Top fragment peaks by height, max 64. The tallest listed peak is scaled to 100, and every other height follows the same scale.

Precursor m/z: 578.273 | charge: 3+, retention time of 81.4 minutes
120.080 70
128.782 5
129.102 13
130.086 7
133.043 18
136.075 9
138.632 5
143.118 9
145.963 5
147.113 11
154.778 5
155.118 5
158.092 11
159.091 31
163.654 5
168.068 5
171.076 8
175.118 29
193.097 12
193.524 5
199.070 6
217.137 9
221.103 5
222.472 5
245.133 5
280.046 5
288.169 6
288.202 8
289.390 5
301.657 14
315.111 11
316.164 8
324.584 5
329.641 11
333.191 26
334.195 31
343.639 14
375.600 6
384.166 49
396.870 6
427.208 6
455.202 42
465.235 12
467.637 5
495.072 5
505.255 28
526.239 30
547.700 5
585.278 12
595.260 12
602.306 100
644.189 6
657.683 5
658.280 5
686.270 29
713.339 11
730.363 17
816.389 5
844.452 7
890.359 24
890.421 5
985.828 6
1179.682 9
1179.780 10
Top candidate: (+26)-YGHAAC(cam)FGLQPGC(cam)LR (0.90)
Mods: an acetaldehyde adduct on the N-terminus, carbamidomethylation on C6 and carbamidomethylation on C13
Intensity explained: 60%
Bond coverage: 10 of 14
What each peak is: 602.306 -> y5, 120.080 -> imm F, 384.166 -> b3, 455.202 -> b4, 526.239 -> b5, 175.118 -> y1, 686.270 -> b6, 505.255 -> y4, 890.359 -> b8, 133.043 -> imm C(cam), 730.363 -> y6, 343.639 -> b6++, 301.657 -> y5++, 585.278 -> y5-NH3, 315.111 -> int(PGC(cam)), 158.092 -> y1-NH3, 713.339 -> y6-NH3, 136.075 -> imm Y, 288.202 -> y2, 427.208 -> a4, 658.280 -> a6

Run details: organism=Homo sapiens. The sample: strain: OCI-AML5; material: cells. The protein sample was treated with trypsin for digestion. For these measurements the instrument was Q Exactive HF and fragmentation was done by HCD.